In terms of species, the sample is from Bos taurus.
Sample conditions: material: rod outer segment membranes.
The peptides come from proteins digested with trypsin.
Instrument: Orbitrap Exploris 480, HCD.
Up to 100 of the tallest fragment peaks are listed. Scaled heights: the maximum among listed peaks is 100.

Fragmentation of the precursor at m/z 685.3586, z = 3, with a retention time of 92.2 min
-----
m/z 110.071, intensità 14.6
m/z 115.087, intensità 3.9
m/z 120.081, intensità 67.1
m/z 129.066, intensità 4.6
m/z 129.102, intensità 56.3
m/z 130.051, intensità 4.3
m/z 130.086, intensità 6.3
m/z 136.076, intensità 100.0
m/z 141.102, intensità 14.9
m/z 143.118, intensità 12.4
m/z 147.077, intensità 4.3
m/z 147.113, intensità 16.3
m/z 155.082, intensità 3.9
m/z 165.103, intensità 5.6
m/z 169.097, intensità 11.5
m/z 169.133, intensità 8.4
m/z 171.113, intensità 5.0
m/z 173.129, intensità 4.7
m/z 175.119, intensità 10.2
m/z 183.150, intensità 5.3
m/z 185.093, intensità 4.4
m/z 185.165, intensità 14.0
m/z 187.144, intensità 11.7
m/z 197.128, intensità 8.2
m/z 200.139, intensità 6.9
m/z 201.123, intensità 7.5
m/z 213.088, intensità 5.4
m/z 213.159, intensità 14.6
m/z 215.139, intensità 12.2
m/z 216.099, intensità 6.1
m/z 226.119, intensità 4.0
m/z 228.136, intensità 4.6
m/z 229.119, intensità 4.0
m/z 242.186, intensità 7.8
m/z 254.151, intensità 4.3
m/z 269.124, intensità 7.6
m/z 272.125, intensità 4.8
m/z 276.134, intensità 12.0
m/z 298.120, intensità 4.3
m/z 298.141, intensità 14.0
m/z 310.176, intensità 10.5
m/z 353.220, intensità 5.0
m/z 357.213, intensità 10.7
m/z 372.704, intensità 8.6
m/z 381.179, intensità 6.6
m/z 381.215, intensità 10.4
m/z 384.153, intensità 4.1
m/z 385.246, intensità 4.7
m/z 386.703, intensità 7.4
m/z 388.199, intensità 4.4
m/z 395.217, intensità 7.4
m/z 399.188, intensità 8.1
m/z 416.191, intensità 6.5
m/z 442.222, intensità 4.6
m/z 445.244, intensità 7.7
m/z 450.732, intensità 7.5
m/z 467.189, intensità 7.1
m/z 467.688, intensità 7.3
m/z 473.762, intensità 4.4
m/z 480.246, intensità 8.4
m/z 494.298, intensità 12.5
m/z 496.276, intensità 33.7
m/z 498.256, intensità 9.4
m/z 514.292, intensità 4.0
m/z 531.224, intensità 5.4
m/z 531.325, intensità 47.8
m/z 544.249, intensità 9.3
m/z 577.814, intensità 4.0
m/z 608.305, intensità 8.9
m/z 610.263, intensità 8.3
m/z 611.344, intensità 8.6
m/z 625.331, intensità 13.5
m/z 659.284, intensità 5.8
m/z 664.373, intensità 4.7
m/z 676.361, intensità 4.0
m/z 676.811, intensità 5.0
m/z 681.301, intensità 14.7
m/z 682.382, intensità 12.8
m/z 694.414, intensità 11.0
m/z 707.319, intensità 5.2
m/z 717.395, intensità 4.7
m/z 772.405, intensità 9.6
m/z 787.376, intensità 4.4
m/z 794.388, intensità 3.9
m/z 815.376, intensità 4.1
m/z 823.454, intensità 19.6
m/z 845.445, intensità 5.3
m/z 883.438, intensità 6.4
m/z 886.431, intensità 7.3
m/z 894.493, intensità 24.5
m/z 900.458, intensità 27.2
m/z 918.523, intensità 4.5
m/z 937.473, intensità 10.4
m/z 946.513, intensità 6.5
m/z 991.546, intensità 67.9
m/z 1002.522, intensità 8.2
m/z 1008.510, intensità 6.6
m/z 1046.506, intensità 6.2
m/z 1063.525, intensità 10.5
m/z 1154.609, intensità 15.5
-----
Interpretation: LKDPGNFQYPAETVLAYK
Probability: 0.99
Theoretical neutral mass: 2053.0520 Da | Precursor mass error: +0.9 ppm | Matched intensity: 65% | Source protein: NAD(P)H dehydrogenase [quinone] 1 (NQO1, A0AAA9TJ11) | Protein's organism: Bos taurus
Assigned peaks: y1 = 147.113, y2 = 310.176, y3 = 381.215, y4 = 494.298, y6 = 694.414, y7 = 823.454, y8 = 894.493, y9 = 991.546, y9^2 = 496.276, y10 = 1154.609, y10^2 = 577.814, b2 = 242.186, b3 = 357.213, b6 = 625.331, b7 = 772.405, b7^2 = 386.703, b8 = 900.458, b8^2 = 450.732, b9 = 1063.525, y1-18 = 129.102, y1-17 = 130.086, y2-17^2 = 147.077, b6-17 = 608.305, b8-17 = 883.438, b8-17^2 = 442.222, int. PA-28 = 141.102, int. PG = 155.082, int. PA = 169.097, int. TV-28 = 173.129, int. DP-28 = 185.093, int. VL-28 = 185.165, int. TV = 201.123, int. DP = 213.088, int. VL = 213.159, int. PGN = 269.124, int. FQ = 276.134, int. PAE = 298.141, int. DPGN = 384.153, int. TVLA = 385.246, int. PAET = 399.188, int. PGNF = 416.191, int. PAETV = 498.256, int. PGNFQ = 544.249, int. PAETVL = 611.344, int. PGNFQY = 707.319, imm. F = 120.081, imm. Y = 136.076